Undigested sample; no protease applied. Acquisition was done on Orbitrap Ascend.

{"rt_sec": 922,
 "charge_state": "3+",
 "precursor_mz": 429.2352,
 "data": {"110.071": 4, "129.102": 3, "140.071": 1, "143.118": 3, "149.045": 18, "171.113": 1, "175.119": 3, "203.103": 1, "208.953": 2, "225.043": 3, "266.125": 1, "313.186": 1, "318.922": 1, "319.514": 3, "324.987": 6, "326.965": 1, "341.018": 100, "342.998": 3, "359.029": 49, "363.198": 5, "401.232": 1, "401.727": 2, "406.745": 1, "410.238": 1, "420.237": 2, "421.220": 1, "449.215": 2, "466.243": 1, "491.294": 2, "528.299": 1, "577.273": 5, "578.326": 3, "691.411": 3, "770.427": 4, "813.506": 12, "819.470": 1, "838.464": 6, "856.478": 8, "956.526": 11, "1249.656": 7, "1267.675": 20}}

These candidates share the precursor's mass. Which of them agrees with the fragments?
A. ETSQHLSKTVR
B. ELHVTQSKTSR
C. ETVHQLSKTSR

Answer: C
Counting the matched b and y ions gives 2 for A, 4 for B and 9 for C.

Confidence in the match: 99%
Identified fragments: 110.071 -> H immonium, 175.119 -> y(1), 203.103 -> a(2), 319.514 -> y(8)+++, 363.198 -> y(3), 401.232 -> y(7)-H2O++, 401.727 -> y(7)-NH3++, 410.238 -> y(7)++, 449.215 -> b(4)-H2O, 491.294 -> y(4), 528.299 -> y(9)++, 577.273 -> b(5)-H2O, 578.326 -> y(5), 691.411 -> y(6), 819.470 -> y(7), 956.526 -> y(8)